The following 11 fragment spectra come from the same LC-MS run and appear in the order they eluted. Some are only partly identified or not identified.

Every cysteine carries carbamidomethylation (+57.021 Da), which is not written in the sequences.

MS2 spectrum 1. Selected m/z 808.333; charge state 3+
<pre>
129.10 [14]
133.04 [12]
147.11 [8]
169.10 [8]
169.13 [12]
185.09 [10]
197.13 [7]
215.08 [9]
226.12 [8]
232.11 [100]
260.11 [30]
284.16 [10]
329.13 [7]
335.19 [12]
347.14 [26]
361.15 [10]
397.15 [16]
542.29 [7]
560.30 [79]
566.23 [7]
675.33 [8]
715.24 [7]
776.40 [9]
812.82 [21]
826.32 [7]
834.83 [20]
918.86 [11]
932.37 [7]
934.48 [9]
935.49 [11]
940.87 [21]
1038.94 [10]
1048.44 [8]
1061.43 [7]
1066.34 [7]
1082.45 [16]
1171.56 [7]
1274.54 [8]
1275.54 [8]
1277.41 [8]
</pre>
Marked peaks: 129.10 [y1-H2O]; 133.04 [a1]; 147.11 [y1]; 169.13 [PV-CO internal]; 185.09 [SP internal]; 197.13 [PV internal]; 226.12 [PQ internal]; 232.11 [a2]; 260.11 [b2]; 284.16 [VSP internal]; 329.13 [b3-H2O]; 335.19 [y3]; 347.14 [b3]; 542.29 [y5-H2O]; 560.30 [y5]; 675.33 [y6]; 826.32 [y15-NH3^2]; 834.83 [y15^2]; 940.87 [y17^2]; 1038.94 [y19^2]; 1048.44 [y9]; 1082.45 [y20^2]
Possible identities:
  CVSPVPDPSATPEDEEDPQSTK with a calcium ion in place of two protons (+37.947 Da); the site is not settled, probability 40%
  something unlisted, probability 60%
Precursor neutral mass: 2421.977 Da

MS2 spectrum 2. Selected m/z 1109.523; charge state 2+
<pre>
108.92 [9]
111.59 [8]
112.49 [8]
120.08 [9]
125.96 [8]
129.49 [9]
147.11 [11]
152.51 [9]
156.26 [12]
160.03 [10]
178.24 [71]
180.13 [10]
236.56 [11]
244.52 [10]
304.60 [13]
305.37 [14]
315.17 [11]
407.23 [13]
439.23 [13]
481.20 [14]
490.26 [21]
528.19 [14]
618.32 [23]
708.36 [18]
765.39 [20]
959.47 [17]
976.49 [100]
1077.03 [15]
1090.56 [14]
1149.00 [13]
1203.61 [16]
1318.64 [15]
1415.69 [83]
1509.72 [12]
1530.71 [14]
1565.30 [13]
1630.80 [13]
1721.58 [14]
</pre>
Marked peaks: 120.08 [imm(F)]; 147.11 [y1]; 439.23 [NLPN internal]; 490.26 [y4]; 618.32 [y6]; 708.36 [y13^2]; 765.39 [y7]; 959.47 [y9-NH3]; 976.49 [y9]; 1203.61 [y11]; 1318.64 [y12]; 1415.69 [y13]; 1630.80 [y15]
Possible identities:
  AATEGSATNPN(deam)NLPNFGASQQK, probability 85%
  something unlisted, probability 15%
Modified residues: deamidation on N11 | Precursor neutral mass: 2217.031 Da

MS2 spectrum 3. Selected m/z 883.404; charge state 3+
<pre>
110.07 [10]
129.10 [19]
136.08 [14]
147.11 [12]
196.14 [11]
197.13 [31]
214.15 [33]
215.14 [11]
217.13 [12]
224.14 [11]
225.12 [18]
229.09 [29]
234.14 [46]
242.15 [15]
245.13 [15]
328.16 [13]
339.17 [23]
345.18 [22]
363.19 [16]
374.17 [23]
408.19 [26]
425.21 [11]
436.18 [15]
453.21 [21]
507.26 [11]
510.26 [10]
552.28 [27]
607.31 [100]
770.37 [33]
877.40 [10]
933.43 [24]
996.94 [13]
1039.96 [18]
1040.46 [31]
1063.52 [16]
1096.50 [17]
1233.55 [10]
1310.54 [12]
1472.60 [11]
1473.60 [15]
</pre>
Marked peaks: 110.07 [imm(H)]; 129.10 [y1-H2O]; 136.08 [imm(Y)]; 147.11 [y1]; 214.15 [a2]; 217.13 [PF-CO internal]; 224.14 [b2-H2O]; 225.12 [b2-NH3]; 229.09 [NN internal]; 234.14 [y2]; 242.15 [b2]; 245.13 [PF internal]; 328.16 [NNV internal]; 339.17 [b3-NH3]; 345.18 [y3-H2O]; 363.19 [y3]; 374.17 [PFE internal]; 453.21 [b4-NH3]; 510.26 [y4]; 552.28 [b5-NH3]; 607.31 [y5]; 770.37 [y6]; 877.40 [parent-H2O^3]; 933.43 [y7]; 996.94 [y17^2]; 1040.46 [y18^2]; 1096.50 [y8]; 1233.55 [y9]
Possible identities:
  QLNNVSGASSLN(deam)DNHYYYPFESK, probability 30%
  QLNNVSGASSLNDNHYYYPFESK via the M+1 peak, probability 30%
  QLNNVSGASSLNDN(deam)HYYYPFESK, probability 30%
Precursor neutral mass: 2647.190 Da

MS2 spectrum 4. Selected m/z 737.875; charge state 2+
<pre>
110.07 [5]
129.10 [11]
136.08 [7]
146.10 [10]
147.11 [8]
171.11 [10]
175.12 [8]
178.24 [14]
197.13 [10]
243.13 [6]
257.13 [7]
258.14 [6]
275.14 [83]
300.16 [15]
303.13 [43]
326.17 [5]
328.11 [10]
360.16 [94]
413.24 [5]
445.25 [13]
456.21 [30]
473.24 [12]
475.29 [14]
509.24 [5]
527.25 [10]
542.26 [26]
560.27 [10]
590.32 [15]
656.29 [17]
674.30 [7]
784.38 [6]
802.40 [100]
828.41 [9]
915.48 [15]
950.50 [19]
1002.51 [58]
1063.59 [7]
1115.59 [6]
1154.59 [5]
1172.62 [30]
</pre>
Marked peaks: 129.10 [y1-H2O]; 147.11 [y1]; 171.11 [GI internal]; 258.14 [y2-H2O]; 275.14 [a2]; 303.13 [b2]; 326.17 [IPD internal]; 328.11 [PDD internal]; 360.16 [b3]; 445.25 [a4]; 456.21 [PDDK internal]; 473.24 [b4]; 475.29 [y4]; 527.25 [PDDKA internal]; 542.26 [b5-H2O]; 560.27 [b5]; 590.32 [y5]; 656.29 [PDDKAE internal]; 784.38 [y7-H2O]; 802.40 [y7]; 915.48 [y8]; 1002.51 [y9]; 1115.59 [y10]; 1172.62 [y11]
Possible identities:
  (+26)-EFGISIPDDKAEK, probability 90%
Modified residues: an acetaldehyde adduct on the N-terminus | Precursor neutral mass: 1473.735 Da

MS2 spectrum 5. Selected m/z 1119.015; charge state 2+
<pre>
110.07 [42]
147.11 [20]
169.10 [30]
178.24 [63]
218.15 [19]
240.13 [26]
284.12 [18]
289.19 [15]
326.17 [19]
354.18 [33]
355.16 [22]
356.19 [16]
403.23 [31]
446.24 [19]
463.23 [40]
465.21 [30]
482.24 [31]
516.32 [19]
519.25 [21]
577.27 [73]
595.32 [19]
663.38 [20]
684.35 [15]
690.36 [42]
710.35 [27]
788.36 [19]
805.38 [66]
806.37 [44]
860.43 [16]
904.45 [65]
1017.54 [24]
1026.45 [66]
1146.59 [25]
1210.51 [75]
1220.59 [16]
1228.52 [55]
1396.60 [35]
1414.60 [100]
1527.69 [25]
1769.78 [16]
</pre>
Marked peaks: 240.13 [PAA internal]; 284.12 [DPA internal]; 326.17 [b3]; 354.18 [PAAN internal]; 355.16 [DPAA internal]; 356.19 [NQI internal]; 482.24 [PAANQ internal]; 519.25 [y4]; 595.32 [PAANQI internal]; 710.35 [b7]; 788.36 [y7-H2O]; 806.37 [y7]; 1026.45 [y9]; 1210.51 [y10-H2O]; 1228.52 [y10]; 1396.60 [y11-H2O]; 1414.60 [y11]; 1527.69 [y12]; 1769.78 [y14]
Possible identities:
  IDPAANQIWW(ox)GYGTETENR, probability 40%
  something unlisted, probability 60%
Precursor neutral mass: 2236.015 Da

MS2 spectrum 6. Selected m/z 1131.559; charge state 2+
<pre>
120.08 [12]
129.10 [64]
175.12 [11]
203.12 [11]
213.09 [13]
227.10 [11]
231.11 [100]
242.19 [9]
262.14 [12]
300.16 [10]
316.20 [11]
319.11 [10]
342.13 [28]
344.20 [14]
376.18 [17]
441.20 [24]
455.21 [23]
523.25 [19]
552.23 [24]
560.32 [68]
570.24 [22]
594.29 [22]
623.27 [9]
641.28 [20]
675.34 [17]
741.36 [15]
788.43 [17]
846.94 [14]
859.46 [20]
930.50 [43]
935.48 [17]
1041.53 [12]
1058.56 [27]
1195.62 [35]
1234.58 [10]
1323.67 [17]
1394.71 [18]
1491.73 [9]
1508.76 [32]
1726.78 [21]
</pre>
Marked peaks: 175.12 [y1]; 213.09 [PD internal]; 227.10 [b2]; 300.16 [LDA internal]; 342.13 [b3]; 441.20 [PDLD internal]; 455.21 [b4]; 552.23 [b5-H2O]; 560.32 [y5]; 570.24 [b5]; 623.27 [b6-H2O]; 641.28 [b6]; 675.34 [y6]; 788.43 [y7]; 846.94 [y16^2]; 859.46 [y8]; 930.50 [y9]; 1041.53 [y10-NH3]; 1058.56 [y10]; 1195.62 [y11]; 1323.67 [y12]; 1394.71 [y13]; 1491.73 [y14-NH3]; 1508.76 [y14]
Possible identities:
  (fo)-TPDLDAINAQHQAALDALNSR, probability 60%
  T(fo)PDLDAINAQHQAALDALNSR, probability 25%
  something unlisted, probability 15%
Precursor neutral mass: 2261.103 Da

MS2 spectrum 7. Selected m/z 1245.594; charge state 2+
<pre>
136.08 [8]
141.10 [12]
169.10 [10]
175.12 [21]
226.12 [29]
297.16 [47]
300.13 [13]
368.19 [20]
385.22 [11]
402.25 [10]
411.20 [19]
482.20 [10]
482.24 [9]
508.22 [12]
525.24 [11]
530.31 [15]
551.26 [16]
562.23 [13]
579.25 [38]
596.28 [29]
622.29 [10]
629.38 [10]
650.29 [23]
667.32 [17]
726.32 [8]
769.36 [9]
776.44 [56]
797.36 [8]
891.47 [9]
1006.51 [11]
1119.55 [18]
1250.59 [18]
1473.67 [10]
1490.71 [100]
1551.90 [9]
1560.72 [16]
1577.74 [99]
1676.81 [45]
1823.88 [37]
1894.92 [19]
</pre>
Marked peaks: 141.10 [a2]; 169.10 [b2]; 175.12 [y1]; 226.12 [PQ internal]; 297.16 [b3]; 300.13 [ANN internal]; 368.19 [b4]; 385.22 [y3-NH3]; 402.25 [y3]; 411.20 [PQAN internal]; 482.24 [b5]; 525.24 [PQANN internal]; 530.31 [y4]; 579.25 [b6-NH3]; 596.28 [b6]; 629.38 [y5]; 650.29 [b7-NH3]; 667.32 [b7]; 776.44 [y6]; 797.36 [b8-NH3]; 891.47 [y7]; 1119.55 [y9]; 1250.59 [y10]; 1473.67 [y12-NH3]; 1490.71 [y12]; 1560.72 [y13-NH3]; 1577.74 [y13]; 1676.81 [y14]; 1823.88 [y15]; 1894.92 [y16]
Possible identities:
  APQANNAFVSPE(me)MNNDFVQNLR, probability 90%
Modified residues: methylation on E12 | Precursor neutral mass: 2489.173 Da

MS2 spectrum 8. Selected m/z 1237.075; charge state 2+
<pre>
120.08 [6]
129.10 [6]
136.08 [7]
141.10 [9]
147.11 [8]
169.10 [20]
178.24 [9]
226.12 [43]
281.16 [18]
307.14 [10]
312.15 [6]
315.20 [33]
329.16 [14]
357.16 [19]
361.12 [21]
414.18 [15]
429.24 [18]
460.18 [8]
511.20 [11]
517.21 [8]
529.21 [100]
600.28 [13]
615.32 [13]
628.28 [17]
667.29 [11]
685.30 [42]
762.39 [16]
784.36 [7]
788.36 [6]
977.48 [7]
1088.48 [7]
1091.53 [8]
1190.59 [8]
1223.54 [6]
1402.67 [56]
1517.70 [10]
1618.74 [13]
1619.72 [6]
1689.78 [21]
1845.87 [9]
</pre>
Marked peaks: 120.08 [imm(F)]; 129.10 [y1-H2O]; 141.10 [a2]; 147.11 [y1]; 169.10 [b2]; 226.12 [b3]; 312.15 [PDV internal]; 315.20 [y3]; 329.16 [a4]; 357.16 [b4]; 361.12 [GMGD internal]; 414.18 [b5]; 429.24 [y4]; 511.20 [b6-H2O]; 529.21 [b6]; 600.28 [a7]; 615.32 [y5]; 628.28 [b7]; 667.29 [b8-H2O]; 685.30 [b8]; 762.39 [y6]; 784.36 [b9]; 977.48 [y8]; 1091.53 [y9]; 1190.59 [y10]; 1402.67 [y12]; 1517.70 [y13]; 1618.74 [y14]; 1689.78 [y15]; 1845.87 [y17]
Possible identities:
  (+26)-AAGMGDVGVATDPDVNSQFWNPAK, probability 90%
Modified residues: an acetaldehyde adduct on the N-terminus | Precursor neutral mass: 2472.135 Da

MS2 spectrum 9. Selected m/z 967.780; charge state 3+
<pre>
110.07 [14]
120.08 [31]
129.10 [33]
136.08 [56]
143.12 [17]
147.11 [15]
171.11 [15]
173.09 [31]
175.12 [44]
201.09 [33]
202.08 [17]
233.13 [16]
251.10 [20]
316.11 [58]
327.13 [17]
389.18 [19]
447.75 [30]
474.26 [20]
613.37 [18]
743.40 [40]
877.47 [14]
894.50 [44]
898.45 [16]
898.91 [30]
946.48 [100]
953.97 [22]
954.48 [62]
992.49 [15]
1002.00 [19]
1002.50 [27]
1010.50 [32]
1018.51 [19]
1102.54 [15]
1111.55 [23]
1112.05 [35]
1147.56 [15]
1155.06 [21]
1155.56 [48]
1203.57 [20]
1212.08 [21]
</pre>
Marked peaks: 120.08 [imm(F)]; 136.08 [imm(Y)]; 173.09 [a2]; 175.12 [y1]; 201.09 [b2]; 202.08 [NS internal]; 316.11 [b3]; 389.18 [QPY internal]; 447.75 [y7^2]; 877.47 [y7-NH3]; 894.50 [y7]; 946.48 [y15^2]; 992.49 [y8-NH3]; 1002.00 [y16-NH3^2]; 1002.50 [y16-NH3^2 M+1]; 1010.50 [y16^2]; 1102.54 [y17-H2O^2]; 1111.55 [y17^2]; 1112.05 [y17^2 M+1]; 1155.06 [y18^2]; 1155.56 [y18^2 M+1]; 1203.57 [y19-NH3^2]; 1212.08 [y19^2]
Possible identities:
  AEDYNSW(ox)QPYQAYFLDGRYPFVR, probability 25%
  AEDYNSWQP(ox)YQAYFLDGRYPFVR, probability 5%
  something unlisted, probability 70%
Precursor neutral mass: 2900.318 Da

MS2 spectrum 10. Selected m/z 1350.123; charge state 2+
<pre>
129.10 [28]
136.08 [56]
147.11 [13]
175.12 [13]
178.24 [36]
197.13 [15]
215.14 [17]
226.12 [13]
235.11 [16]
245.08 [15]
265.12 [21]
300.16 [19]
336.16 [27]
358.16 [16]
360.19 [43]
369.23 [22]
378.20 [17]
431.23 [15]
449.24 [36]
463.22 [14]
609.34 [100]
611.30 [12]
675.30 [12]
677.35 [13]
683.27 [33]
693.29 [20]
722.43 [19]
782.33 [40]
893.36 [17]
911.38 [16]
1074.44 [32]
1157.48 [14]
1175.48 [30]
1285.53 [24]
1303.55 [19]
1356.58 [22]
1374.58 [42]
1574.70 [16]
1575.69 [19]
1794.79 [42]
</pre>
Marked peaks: 136.08 [imm(Y)]; 197.13 [b2-H2O]; 215.14 [b2]; 235.11 [YA internal]; 245.08 [DE internal]; 265.12 [TY internal]; 300.16 [ALD internal]; 336.16 [TYA internal]; 358.16 [LDE internal]; 360.19 [b3-H2O]; 378.20 [b3]; 431.23 [b4-H2O]; 449.24 [b4]; 463.22 [YALD internal]; 677.35 [b6]; 683.27 [y6]; 782.33 [y7]; 893.36 [y8-H2O]; 911.38 [y8]; 1074.44 [y9]; 1157.48 [y10-H2O]; 1175.48 [y10]; 1285.53 [y11-H2O]; 1303.55 [y11]; 1356.58 [y12-H2O]; 1374.58 [y12]; 1574.70 [y14]; 1575.69 [y14 M+1]; 1794.79 [y16]
Possible identities:
  LTYALDEVGYSIAQTYEVN(-nh3)HTEEA, probability 70%
  something unlisted, probability 30%
Precursor neutral mass: 2698.231 Da

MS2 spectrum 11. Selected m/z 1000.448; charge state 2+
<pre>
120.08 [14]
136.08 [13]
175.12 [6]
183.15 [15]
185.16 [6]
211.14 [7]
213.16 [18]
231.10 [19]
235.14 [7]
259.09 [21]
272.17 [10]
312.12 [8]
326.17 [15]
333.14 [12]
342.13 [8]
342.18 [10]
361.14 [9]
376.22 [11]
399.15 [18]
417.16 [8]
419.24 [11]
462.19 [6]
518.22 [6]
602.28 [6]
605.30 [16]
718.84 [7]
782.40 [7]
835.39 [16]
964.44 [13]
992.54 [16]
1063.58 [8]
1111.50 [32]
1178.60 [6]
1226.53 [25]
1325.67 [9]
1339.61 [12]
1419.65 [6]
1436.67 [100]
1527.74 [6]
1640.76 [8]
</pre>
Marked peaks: no assignments
Possible identities: no confident match
Precursor neutral mass: 1998.881 Da

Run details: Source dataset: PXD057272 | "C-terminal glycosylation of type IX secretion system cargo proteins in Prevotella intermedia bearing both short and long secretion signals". Source species: Prevotella intermedia ATCC 25611 = DSM 20706. Conditions of this sample: strain: ATCC 25611; medium: brain-heart infusion and tryptic soy broth with hemin, vitamin K and cysteine; time: 24 h growth. Protein cleavage by trypsin. The data come from Orbitrap Fusion Lumos.